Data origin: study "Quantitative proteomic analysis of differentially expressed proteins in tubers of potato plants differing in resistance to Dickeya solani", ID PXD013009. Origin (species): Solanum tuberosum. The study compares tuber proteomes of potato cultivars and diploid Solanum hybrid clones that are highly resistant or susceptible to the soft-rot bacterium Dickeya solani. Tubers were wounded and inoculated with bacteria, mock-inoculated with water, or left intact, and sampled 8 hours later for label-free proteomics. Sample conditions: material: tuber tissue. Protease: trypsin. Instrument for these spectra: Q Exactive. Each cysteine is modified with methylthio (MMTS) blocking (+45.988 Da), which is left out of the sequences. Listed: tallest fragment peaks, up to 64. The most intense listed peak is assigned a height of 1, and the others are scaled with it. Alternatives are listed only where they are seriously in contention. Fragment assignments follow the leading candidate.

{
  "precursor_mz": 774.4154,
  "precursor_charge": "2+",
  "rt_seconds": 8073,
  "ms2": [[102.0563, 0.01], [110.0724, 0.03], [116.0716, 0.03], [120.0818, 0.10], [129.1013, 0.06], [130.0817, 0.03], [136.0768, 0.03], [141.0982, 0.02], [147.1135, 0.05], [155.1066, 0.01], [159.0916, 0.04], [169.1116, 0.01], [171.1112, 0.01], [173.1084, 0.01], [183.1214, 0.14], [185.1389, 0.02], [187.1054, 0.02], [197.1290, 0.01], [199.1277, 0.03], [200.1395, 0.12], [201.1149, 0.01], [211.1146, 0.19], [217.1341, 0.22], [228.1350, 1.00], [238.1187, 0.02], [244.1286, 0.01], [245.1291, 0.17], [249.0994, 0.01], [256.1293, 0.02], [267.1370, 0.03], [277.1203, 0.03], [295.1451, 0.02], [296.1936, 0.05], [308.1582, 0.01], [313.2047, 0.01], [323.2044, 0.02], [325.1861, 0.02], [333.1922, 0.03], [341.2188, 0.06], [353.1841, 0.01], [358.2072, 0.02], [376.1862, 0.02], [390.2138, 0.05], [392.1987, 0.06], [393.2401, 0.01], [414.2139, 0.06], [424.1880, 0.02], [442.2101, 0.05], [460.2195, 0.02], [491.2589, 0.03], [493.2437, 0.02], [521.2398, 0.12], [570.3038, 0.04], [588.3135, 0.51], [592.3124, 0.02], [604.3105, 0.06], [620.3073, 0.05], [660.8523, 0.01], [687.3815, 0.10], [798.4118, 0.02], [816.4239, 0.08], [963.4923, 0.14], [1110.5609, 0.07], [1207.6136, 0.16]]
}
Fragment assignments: y1+ +K = 147.1135, y2+ +W = 333.1922, y3+ +G = 390.2138, y4+ +T = 491.2589, y5+ +P = 588.3135, y6+ +V = 687.3815, y7+ +E = 816.4239, y8+ +F = 963.4923, y9+ +F = 1110.5609, y10+ +P = 1207.6136, y10++ = 604.3105, y11++ +L = 660.8523, b2+ +LN = 228.1350, b3+ +L = 341.2188, y1-H2O+ = 129.1013, y5-H2O+ = 570.3038, y7-H2O+ = 798.4118, b3-H2O+ = 323.2044, a2+ = 200.1395, internal-VP = 197.1290, internal-PF-CO = 217.1341, internal-PTG-H2O = 238.1187, internal-PF = 245.1291, internal-PTG = 256.1293, internal-FE = 277.1203, internal-FF = 295.1451, internal-NLP = 325.1861, internal-FEV = 376.1862, internal-PFF = 392.1987, internal-FFE = 424.1880, internal-PTGW = 442.2101, internal-PFFE = 521.2398, internal-PFFEV = 620.3073, imm(E) = 102.0563, imm(F) = 120.0818, imm(W) = 159.0916
Top hit: LNLPFFEVPTGWK - 0.99
Modifications: none | Molecular formula: C77H110N16O18 | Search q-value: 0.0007 | Precursor neutral mass: 1546.816 Da